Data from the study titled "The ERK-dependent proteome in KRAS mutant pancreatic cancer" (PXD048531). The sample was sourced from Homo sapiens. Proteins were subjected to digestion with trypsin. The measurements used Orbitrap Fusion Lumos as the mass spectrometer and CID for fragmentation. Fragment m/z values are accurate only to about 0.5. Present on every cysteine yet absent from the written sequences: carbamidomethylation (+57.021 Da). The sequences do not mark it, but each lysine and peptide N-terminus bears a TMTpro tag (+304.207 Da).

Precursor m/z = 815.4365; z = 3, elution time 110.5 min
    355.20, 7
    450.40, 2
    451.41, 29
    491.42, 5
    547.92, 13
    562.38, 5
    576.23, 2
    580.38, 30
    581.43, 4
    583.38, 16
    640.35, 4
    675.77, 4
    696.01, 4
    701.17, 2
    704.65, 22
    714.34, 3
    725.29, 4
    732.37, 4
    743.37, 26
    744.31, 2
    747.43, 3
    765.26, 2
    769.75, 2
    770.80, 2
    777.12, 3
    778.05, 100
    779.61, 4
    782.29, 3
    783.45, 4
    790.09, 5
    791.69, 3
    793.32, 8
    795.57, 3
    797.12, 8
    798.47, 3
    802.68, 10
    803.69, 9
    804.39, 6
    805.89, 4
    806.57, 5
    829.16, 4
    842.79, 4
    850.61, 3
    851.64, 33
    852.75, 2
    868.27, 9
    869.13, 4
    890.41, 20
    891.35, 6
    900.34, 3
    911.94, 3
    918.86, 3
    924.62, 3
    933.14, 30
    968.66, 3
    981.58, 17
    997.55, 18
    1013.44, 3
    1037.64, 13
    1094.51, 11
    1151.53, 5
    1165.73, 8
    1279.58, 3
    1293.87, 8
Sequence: DGDLYILAQNFFYEK
Chance of being right: 99%
Modifications: only the fixed ones
Calculated mass: 2443.2921 Da
Error: -1.8 ppm
Intensity explained: 74%
Backbone bonds with an ion: 10 of 14
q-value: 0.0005
Source protein: Heparan sulfate 2-O-sulfotransferase 1 (HS2ST1, Q7LGA3)
Residues: 336-350
Taxon: Homo sapiens
Precursor neutral mass: 2443.288 Da
Matched peaks: y_1 451.41, b_7^2 547.92, y_2-H2O 562.38, y_2 580.38, y_2 13C 581.43, b_8^2 583.38, y_7^2 640.35, b_10^2 704.65, y_3 743.37, y_3 13C 744.31, b_11^2 778.05, b_12^2 851.64, b_5 868.27, b_5 13C 869.13, y_4 890.41, y_4 13C 891.35, b_13^2 933.14, b_6 981.58, b_14^2 997.55, y_5 1037.64, b_7 1094.51, y_6 1151.53, b_8 1165.73, y_7 1279.58, b_9 1293.87